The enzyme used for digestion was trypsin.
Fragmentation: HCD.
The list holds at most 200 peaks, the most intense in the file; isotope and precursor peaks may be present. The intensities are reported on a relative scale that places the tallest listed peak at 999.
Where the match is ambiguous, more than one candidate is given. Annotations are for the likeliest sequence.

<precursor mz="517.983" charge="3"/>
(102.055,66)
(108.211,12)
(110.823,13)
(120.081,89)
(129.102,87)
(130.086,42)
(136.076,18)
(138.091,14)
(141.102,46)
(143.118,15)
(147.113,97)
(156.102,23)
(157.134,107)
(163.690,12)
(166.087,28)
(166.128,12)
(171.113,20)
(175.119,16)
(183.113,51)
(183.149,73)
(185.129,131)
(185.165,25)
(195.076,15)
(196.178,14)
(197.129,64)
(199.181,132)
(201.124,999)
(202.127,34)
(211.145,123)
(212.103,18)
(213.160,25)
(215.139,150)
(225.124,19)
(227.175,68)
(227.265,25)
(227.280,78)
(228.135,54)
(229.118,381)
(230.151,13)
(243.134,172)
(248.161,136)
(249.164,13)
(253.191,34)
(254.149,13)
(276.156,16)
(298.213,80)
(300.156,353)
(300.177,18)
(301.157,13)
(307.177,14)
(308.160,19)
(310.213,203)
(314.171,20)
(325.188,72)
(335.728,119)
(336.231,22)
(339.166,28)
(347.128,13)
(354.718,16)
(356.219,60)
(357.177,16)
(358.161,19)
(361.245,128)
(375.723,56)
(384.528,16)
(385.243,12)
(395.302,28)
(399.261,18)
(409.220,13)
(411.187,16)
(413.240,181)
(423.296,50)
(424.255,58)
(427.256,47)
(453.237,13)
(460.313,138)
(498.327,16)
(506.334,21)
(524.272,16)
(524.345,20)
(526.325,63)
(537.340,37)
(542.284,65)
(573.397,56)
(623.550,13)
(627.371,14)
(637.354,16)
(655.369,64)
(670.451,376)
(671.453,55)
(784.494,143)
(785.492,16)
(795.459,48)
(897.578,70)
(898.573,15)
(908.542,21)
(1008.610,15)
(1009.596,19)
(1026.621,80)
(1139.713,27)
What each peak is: 102.055 -> imm. E | 129.102 -> y1-18 | 130.086 -> y1-17 | 147.113 -> y1 | 157.134 -> internal-LA-28 | 183.149 -> internal-PL-28 | 185.129 -> internal-LA | 185.165 -> internal-LV-28 | 197.129 -> internal-IT-18 | 199.181 -> internal-LI-28 | 201.124 -> a2 | 202.127 -> a2 isotope | 211.145 -> internal-PL | 212.103 -> internal-NP | 213.160 -> internal-LV | 215.139 -> internal-IT | 225.124 -> internal-IE-18 | 227.175 -> internal-LI | 228.135 -> internal-IN | 229.118 -> b2 | 230.151 -> y2-18 | 243.134 -> internal-IE | 248.161 -> y2 | 249.164 -> y2 isotope | 298.213 -> internal-LAL | 300.156 -> b3 | 301.157 -> b3 isotope | 310.213 -> internal-PLV | 325.188 -> internal-INP | 335.728 -> y6^2 | 336.231 -> y6^2 isotope | 339.166 -> internal-EIN-18 | 356.219 -> internal-LIE | 357.177 -> internal-EIN | 361.245 -> y3 | 385.243 -> a4 | 413.240 -> b4 | 423.296 -> internal-PLVI | 424.255 -> internal-NPLV | 427.256 -> internal-ALIE | 460.313 -> y4 | 498.327 -> a5 | 524.345 -> internal-PLVIT | 526.325 -> b5 | 573.397 -> y5 | 627.371 -> a6 | 637.354 -> b6-18 | 655.369 -> b6 | 670.451 -> y6 | 671.453 -> y6 isotope | 784.494 -> y7 | 785.492 -> y7 isotope | 897.578 -> y8 | 898.573 -> y8 isotope | 1008.610 -> y9-18 | 1009.596 -> y9-17 | 1026.621 -> y9 | 1139.713 -> y10
Proposed sequence: DLALIEINPLVITK (0.99)
Mods: none; Chemical formula: C72H126N16O21; Calculated monoisotopic mass: 1550.9283 Da; Matched intensity: 84%; Backbone bonds with an ion: 12 of 13; Precursor neutral mass: 1550.927 Da; Order not shown by the fragments: D1-L2